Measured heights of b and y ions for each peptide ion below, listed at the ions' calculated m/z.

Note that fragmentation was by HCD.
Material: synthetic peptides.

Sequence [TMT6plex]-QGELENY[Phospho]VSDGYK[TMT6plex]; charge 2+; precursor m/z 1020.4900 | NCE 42
m/z: 358.229; rel: 61; annotation: b1 | m/z: 376.276; rel: 67; annotation: y1 | m/z: 415.250; rel: 28; annotation: b2 | m/z: 539.339; rel: 15; annotation: y2 | m/z: 544.293; rel: 95; annotation: b3 |
m/z: 596.361; rel: 100; annotation: y3 | m/z: 657.377; rel: 28; annotation: b4 | m/z: 711.387; rel: 13; annotation: y4 | m/z: 786.419; rel: 30; annotation: b5 | m/z: 798.419; rel: 30; annotation: y5 |
m/z: 897.488; rel: 11; annotation: y6 | m/z: 900.462; rel: 30; annotation: b6 | m/z: 1140.518; rel: 3; annotation: y7 | m/z: 1143.492; rel: 8; annotation: b7 | m/z: 1444.620; rel: 3; annotation: b10

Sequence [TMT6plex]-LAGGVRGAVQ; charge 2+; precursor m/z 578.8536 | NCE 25
m/z: 147.076; rel: 40; annotation: y1 | m/z: 246.145; rel: 14; annotation: y2 | m/z: 343.254; rel: 50; annotation: b1 | m/z: 374.203; rel: 3; annotation: y4 | m/z: 392.256; rel: 33; annotation: b6++ |
m/z: 414.291; rel: 18; annotation: b2 | m/z: 420.766; rel: 4; annotation: b7++ | m/z: 456.285; rel: 10; annotation: b8++ | m/z: 471.313; rel: 4; annotation: b3 | m/z: 505.819; rel: 100; annotation: b9++ |
m/z: 627.403; rel: 8; annotation: b5 | m/z: 686.394; rel: 4; annotation: y7 | m/z: 743.416; rel: 20; annotation: y8 | m/z: 814.453; rel: 47; annotation: y9 | m/z: 1010.631; rel: 8; annotation: b9

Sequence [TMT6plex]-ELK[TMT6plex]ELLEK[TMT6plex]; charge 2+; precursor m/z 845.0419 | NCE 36
m/z: 359.213; rel: 39; annotation: b1 | m/z: 376.276; rel: 100; annotation: y1 | m/z: 472.297; rel: 14; annotation: b2 | m/z: 479.802; rel: 7; annotation: b4++ | m/z: 505.318; rel: 42; annotation: y2 |
m/z: 536.344; rel: 7; annotation: b5++ | m/z: 592.886; rel: 15; annotation: b6++ | m/z: 609.397; rel: 18; annotation: y6++ | m/z: 618.402; rel: 39; annotation: y3 | m/z: 657.408; rel: 14; annotation: b7++ |
m/z: 665.939; rel: 77; annotation: y7++ | m/z: 731.486; rel: 35; annotation: y4 | m/z: 829.555; rel: 36; annotation: b3 | m/z: 860.529; rel: 32; annotation: y5 | m/z: 958.597; rel: 64; annotation: b4 |
m/z: 1071.681; rel: 46; annotation: b5 | m/z: 1184.766; rel: 44; annotation: b6 | m/z: 1217.787; rel: 21; annotation: y6 | m/z: 1313.808; rel: 58; annotation: b7 | m/z: 1330.871; rel: 30; annotation: y7

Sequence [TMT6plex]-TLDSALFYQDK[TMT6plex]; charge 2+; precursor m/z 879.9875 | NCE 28
m/z: 331.218; rel: 21; annotation: b1 | m/z: 376.276; rel: 100; annotation: y1 | m/z: 444.302; rel: 15; annotation: b2 | m/z: 491.303; rel: 18; annotation: y2 | m/z: 559.329; rel: 95; annotation: b3 |
m/z: 619.361; rel: 20; annotation: y3 | m/z: 646.361; rel: 16; annotation: b4 | m/z: 717.398; rel: 25; annotation: b5 | m/z: 782.425; rel: 27; annotation: y4 | m/z: 830.482; rel: 37; annotation: b6 |
m/z: 929.493; rel: 29; annotation: y5 | m/z: 977.551; rel: 26; annotation: b7 | m/z: 1042.577; rel: 13; annotation: y6 | m/z: 1113.614; rel: 6; annotation: y7 | m/z: 1140.614; rel: 12; annotation: b8 |
m/z: 1200.646; rel: 49; annotation: y8 | m/z: 1268.672; rel: 8; annotation: b9 | m/z: 1315.673; rel: 8; annotation: y9 | m/z: 1383.699; rel: 26; annotation: b10 | m/z: 1428.757; rel: 8; annotation: y10

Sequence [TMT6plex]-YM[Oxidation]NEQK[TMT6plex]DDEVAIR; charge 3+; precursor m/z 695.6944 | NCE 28
m/z: 175.119; rel: 100; annotation: y1 | m/z: 359.240; rel: 8; annotation: y3 | m/z: 393.234; rel: 17; annotation: b1 | m/z: 458.309; rel: 42; annotation: y4 | m/z: 587.351; rel: 92; annotation: y5 |
m/z: 587.835; rel: 8; annotation: y8++ | m/z: 634.839; rel: 17; annotation: b6++ | m/z: 651.864; rel: 58; annotation: y9++ | m/z: 692.353; rel: 67; annotation: b7++ | m/z: 702.378; rel: 50; annotation: y6 |
m/z: 749.866; rel: 83; annotation: b8++ | m/z: 773.407; rel: 17; annotation: y11++ | m/z: 814.387; rel: 42; annotation: b9++ | m/z: 846.925; rel: 8; annotation: y12++ | m/z: 863.922; rel: 17; annotation: b10++ |
m/z: 899.440; rel: 42; annotation: b11++ | m/z: 955.982; rel: 33; annotation: b12++

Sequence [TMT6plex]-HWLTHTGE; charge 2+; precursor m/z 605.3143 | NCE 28
m/z: 148.060; rel: 11; annotation: y1 | m/z: 205.082; rel: 8; annotation: y2 | m/z: 306.130; rel: 25; annotation: y3 | m/z: 367.229; rel: 26; annotation: b1 | m/z: 384.224; rel: 6; annotation: b4++ |
m/z: 443.188; rel: 36; annotation: y4 | m/z: 452.753; rel: 70; annotation: b5++ | m/z: 503.277; rel: 100; annotation: b6++ | m/z: 531.788; rel: 41; annotation: b7++ | m/z: 544.236; rel: 19; annotation: y5 |
m/z: 553.308; rel: 22; annotation: b2 | m/z: 657.320; rel: 6; annotation: y6 | m/z: 666.393; rel: 58; annotation: b3 | m/z: 767.440; rel: 69; annotation: b4 | m/z: 843.400; rel: 8; annotation: y7 |
m/z: 904.499; rel: 22; annotation: b5

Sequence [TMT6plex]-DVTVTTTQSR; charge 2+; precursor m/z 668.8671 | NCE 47
m/z: 175.119; rel: 45; annotation: y1 | m/z: 262.151; rel: 13; annotation: y2 | m/z: 345.197; rel: 100; annotation: b1 | m/z: 390.210; rel: 8; annotation: y3 | m/z: 444.266; rel: 38; annotation: b2 |
m/z: 447.238; rel: 1; annotation: y8++ | m/z: 491.257; rel: 7; annotation: y4 | m/z: 545.313; rel: 63; annotation: b3 | m/z: 592.305; rel: 6; annotation: y5 | m/z: 644.382; rel: 28; annotation: b4 |
m/z: 693.353; rel: 7; annotation: y6 | m/z: 745.429; rel: 12; annotation: b5 | m/z: 792.421; rel: 5; annotation: y7 | m/z: 846.477; rel: 3; annotation: b6 | m/z: 893.469; rel: 5; annotation: y8 |
m/z: 947.525; rel: 1; annotation: b7 | m/z: 992.537; rel: 12; annotation: y9

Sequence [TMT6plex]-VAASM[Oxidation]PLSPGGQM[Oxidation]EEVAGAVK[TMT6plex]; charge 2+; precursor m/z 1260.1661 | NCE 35
m/z: 329.239; rel: 58; annotation: b1 | m/z: 376.276; rel: 85; annotation: y1 | m/z: 400.276; rel: 62; annotation: b2 | m/z: 471.313; rel: 65; annotation: b3 | m/z: 475.344; rel: 42; annotation: y2 |
m/z: 546.381; rel: 19; annotation: y3 | m/z: 558.345; rel: 100; annotation: b4 | m/z: 603.403; rel: 69; annotation: y4 | m/z: 674.440; rel: 69; annotation: y5 | m/z: 705.380; rel: 63; annotation: b5 |
m/z: 759.395; rel: 16; annotation: y13++ | m/z: 773.508; rel: 32; annotation: y6 | m/z: 802.433; rel: 4; annotation: b6 | m/z: 802.911; rel: 5; annotation: y14++ | m/z: 902.551; rel: 23; annotation: y7 |
m/z: 907.980; rel: 7; annotation: y16++ | m/z: 915.517; rel: 26; annotation: b7 | m/z: 1002.549; rel: 51; annotation: b8 | m/z: 1031.593; rel: 17; annotation: y8 | m/z: 1156.623; rel: 2; annotation: b10 |
m/z: 1178.629; rel: 9; annotation: y9 | m/z: 1213.645; rel: 5; annotation: b11 | m/z: 1306.687; rel: 4; annotation: y10 | m/z: 1341.703; rel: 4; annotation: b12 | m/z: 1363.709; rel: 5; annotation: y11 |
m/z: 1420.730; rel: 7; annotation: y12 | m/z: 1517.783; rel: 44; annotation: y13 | m/z: 1604.815; rel: 14; annotation: y14 | m/z: 1717.899; rel: 7; annotation: y15 | m/z: 1814.952; rel: 16; annotation: y16 |
m/z: 1916.930; rel: 2; annotation: b17

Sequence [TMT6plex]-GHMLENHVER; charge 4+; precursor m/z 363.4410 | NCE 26
m/z: 175.119; rel: 27; annotation: y1 | m/z: 202.119; rel: 4; annotation: y3++ | m/z: 212.629; rel: 35; annotation: b2++ | m/z: 270.648; rel: 13; annotation: y4++ | m/z: 278.149; rel: 13; annotation: b3++ |
m/z: 287.192; rel: 17; annotation: b1 | m/z: 304.162; rel: 48; annotation: y2 | m/z: 327.670; rel: 17; annotation: y5++ | m/z: 334.691; rel: 11; annotation: b4++ | m/z: 350.178; rel: 8; annotation: b7+++ |
m/z: 392.191; rel: 14; annotation: y6++ | m/z: 399.212; rel: 19; annotation: b5++ | m/z: 403.230; rel: 57; annotation: y3 | m/z: 424.251; rel: 100; annotation: b2 | m/z: 448.733; rel: 41; annotation: y7++ |
m/z: 456.234; rel: 20; annotation: b6++ | m/z: 514.253; rel: 14; annotation: y8++ | m/z: 524.763; rel: 6; annotation: b7++ | m/z: 540.289; rel: 11; annotation: y4 | m/z: 555.291; rel: 19; annotation: b3 |
m/z: 654.332; rel: 17; annotation: y5 | m/z: 668.375; rel: 3; annotation: b4 | m/z: 783.374; rel: 17; annotation: y6 | m/z: 797.418; rel: 4; annotation: b5 | m/z: 896.458; rel: 4; annotation: y7 |
m/z: 911.461; rel: 9; annotation: b6

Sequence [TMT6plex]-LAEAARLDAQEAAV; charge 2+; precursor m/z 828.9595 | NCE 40
m/z: 118.086; rel: 13; annotation: y1 | m/z: 189.123; rel: 17; annotation: y2 | m/z: 343.254; rel: 60; annotation: b1 | m/z: 414.291; rel: 36; annotation: b2 | m/z: 477.800; rel: 4; annotation: b7++ |
m/z: 535.314; rel: 100; annotation: b8++ | m/z: 543.334; rel: 52; annotation: b3 | m/z: 570.832; rel: 10; annotation: b9++ | m/z: 614.371; rel: 50; annotation: b4 | m/z: 634.862; rel: 35; annotation: b10++ |
m/z: 699.383; rel: 68; annotation: b11++ | m/z: 734.901; rel: 26; annotation: b12++ | m/z: 770.420; rel: 11; annotation: b13++ | m/z: 841.509; rel: 6; annotation: b6 | m/z: 972.511; rel: 2; annotation: y9 |
m/z: 1043.548; rel: 4; annotation: y10 | m/z: 1069.620; rel: 11; annotation: b8 | m/z: 1114.585; rel: 16; annotation: y11 | m/z: 1140.657; rel: 5; annotation: b9 | m/z: 1243.628; rel: 10; annotation: y12 |
m/z: 1268.716; rel: 4; annotation: b10 | m/z: 1314.665; rel: 21; annotation: y13 | m/z: 1397.759; rel: 3; annotation: b11

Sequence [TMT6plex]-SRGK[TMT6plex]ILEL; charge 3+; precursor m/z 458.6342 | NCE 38
m/z: 132.102; rel: 100; annotation: y1 | m/z: 237.155; rel: 44; annotation: b2++ | m/z: 261.145; rel: 33; annotation: y2 | m/z: 317.202; rel: 11; annotation: b1 | m/z: 444.295; rel: 22; annotation: b4++ |
m/z: 500.837; rel: 22; annotation: b5++ | m/z: 529.350; rel: 44; annotation: y7++ | m/z: 557.379; rel: 22; annotation: b6++ | m/z: 621.900; rel: 22; annotation: b7++ | m/z: 901.592; rel: 11; annotation: y6

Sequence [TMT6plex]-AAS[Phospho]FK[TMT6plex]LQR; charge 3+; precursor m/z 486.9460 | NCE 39
m/z: 175.119; rel: 100; annotation: y1 | m/z: 301.207; rel: 19; annotation: b1 | m/z: 303.178; rel: 14; annotation: y2 | m/z: 372.244; rel: 17; annotation: b2 | m/z: 387.263; rel: 5; annotation: y4++ |
m/z: 416.262; rel: 10; annotation: y3 | m/z: 460.798; rel: 26; annotation: y5++ | m/z: 522.288; rel: 9; annotation: b5++